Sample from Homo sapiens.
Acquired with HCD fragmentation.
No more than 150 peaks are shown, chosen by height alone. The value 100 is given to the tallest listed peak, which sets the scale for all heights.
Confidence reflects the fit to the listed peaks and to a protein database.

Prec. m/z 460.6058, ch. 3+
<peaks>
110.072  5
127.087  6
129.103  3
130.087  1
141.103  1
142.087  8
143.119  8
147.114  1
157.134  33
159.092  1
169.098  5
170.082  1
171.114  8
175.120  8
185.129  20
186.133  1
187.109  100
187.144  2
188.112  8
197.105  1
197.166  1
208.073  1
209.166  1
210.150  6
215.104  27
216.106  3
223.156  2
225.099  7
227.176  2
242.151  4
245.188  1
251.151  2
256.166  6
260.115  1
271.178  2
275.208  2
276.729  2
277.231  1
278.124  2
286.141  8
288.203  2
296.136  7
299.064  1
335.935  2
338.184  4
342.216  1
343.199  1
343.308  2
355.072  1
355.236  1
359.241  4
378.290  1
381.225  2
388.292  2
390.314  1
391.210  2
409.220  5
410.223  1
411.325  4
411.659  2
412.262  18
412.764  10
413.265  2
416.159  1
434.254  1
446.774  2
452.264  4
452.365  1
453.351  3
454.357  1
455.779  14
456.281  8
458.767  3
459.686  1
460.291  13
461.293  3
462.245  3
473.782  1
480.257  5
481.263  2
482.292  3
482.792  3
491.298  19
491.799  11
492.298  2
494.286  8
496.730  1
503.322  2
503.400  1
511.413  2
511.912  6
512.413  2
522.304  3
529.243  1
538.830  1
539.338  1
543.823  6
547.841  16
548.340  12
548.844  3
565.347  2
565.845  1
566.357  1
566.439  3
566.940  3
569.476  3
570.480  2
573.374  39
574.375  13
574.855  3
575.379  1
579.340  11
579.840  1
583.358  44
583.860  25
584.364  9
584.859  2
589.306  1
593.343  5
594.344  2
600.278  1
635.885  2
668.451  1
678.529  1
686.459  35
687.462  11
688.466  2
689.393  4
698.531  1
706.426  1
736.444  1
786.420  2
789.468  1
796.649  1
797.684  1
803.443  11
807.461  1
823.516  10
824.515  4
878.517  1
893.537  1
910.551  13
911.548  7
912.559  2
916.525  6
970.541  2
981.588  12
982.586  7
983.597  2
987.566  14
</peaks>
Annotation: y1 = 175.12, y2 = 288.20, y3 = 359.24, y5 = 573.37, y6 = 686.46, y7 = 823.52, y7^2 = 412.26, y8 = 910.55, y8^2 = 455.78, y9 = 981.59, y9^2 = 491.30, y10^2 = 547.84, y11^2 = 583.36, b2 = 215.10, b3 = 286.14, y2-NH3 = 271.18, y3-NH3 = 342.22, y6-H2O = 668.45, y8-H2O^2 = 446.77, y9-H2O^2 = 482.29, y10-H2O^2 = 538.83, a2 = 187.11, internal VA-CO = 143.12, internal AL-CO = 157.13, internal VA = 171.11, internal AL = 185.13, internal SH-CO = 197.11, internal HI-CO = 223.16, internal SH = 225.10, internal IL = 227.18, internal HI = 251.15, internal ALA = 256.17, internal ASH-H2O = 278.12, internal ASH = 296.14, internal SHI = 338.18, internal ALAS = 343.20, internal VALA = 355.24, internal LASH = 409.22, immonium H = 110.07, internal AL iso1 = 186.13, a2 iso1 = 188.11, b2 iso1 = 216.11, internal LASH iso1 = 410.22, y7^2 iso1 = 412.76, y7^2 iso2 = 413.27, y8^2 iso1 = 456.28, y9-H2O^2 iso1 = 482.79, y9^2 iso1 = 491.80, y9^2 iso2 = 492.30, y10^2 iso1 = 548.34, y10^2 iso2 = 548.84, y5 iso1 = 574.38, y5 iso2 = 575.38, y11^2 iso1 = 583.86, y11^2 iso2 = 584.36, y6 iso1 = 687.46, y6 iso2 = 688.47, y7 iso1 = 824.52, y8 iso1 = 911.55, y8 iso2 = 912.56, y9 iso1 = 982.59, y9 iso2 = 983.60
Hits:
1. DVALASHILTALR, probability 99%
Calculated mass: 1378.7932 Da
Precursor mass error: +1.7 ppm
Cleavages seen: 10 of 12
Protein: DNA fragmentation factor subunit alpha (DFFA, O00273)
Taxon: Homo sapiens
Precursor neutral mass: 1378.796 Da
Order not fixed by the main ion series: D1-V2, L9-T10